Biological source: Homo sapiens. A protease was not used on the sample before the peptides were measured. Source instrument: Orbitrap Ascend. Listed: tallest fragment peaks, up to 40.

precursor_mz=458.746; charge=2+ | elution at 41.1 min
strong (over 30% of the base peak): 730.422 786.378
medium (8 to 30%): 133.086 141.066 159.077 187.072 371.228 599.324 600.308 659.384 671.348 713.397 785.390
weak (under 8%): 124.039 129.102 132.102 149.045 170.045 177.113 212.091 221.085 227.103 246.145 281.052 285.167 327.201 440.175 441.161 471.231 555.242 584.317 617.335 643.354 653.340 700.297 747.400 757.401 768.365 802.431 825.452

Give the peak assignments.
ion	m/z
y1 +I	132.102
y2 +N	246.145
y6	659.384
y7 +A	730.422
b2 +GE	187.072
b5 +AGR	471.231
b6 +L	584.317
b7 +S	671.348
b8 +N	785.390
y7-NH3	713.397
b7-H2O	653.340
b8-NH3	768.365
a2	159.077
a7	643.354
a8	757.401
int(AGR)	285.167

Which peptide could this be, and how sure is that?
{"GEAGRLSNI": "99%"}

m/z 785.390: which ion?
What appears at m/z 785.390 is b8, namely the first 8 residues (GEAGRLSN), charge 1+.

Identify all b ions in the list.
b2, b5, b6, b7 and b8.

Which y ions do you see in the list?
y1, y2, y6 and y7.